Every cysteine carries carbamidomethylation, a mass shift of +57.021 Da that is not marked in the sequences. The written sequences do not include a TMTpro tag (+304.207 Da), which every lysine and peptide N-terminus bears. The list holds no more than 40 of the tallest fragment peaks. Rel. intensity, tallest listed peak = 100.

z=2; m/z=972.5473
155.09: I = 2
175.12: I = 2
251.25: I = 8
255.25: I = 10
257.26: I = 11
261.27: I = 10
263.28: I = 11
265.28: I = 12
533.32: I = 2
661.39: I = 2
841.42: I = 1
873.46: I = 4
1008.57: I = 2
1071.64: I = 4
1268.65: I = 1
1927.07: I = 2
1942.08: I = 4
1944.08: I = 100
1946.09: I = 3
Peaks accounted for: 1944.08 -> p; 1071.64 -> y11; 873.46 -> b5; 661.39 -> b3; 533.32 -> b2; 175.12 -> y1
Possible identities:
1) LDQPDPGAVAVAAIFR 90%
Mods: only the fixed ones | Molecular formula: C82[13C]7H143N21[15N]2O25 | Theoretical neutral mass: 1943.0801 Da | Mass error: -0.0 ppm | Intensity explained: 60% | Backbone bonds with an ion: 4 of 15

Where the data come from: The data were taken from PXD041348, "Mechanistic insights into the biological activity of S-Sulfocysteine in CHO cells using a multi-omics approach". The sample was prepared from Cricetulus griseus. Recorded for this sample: run type: fraction series; strain: CHO-K1 GS; material: cells; extract: tryptic peptides, high pH reversed-phase fraction; fraction: fraction 3. Proteins were subjected to digestion with trypsin. The instrument in this experiment was timsTOF Pro.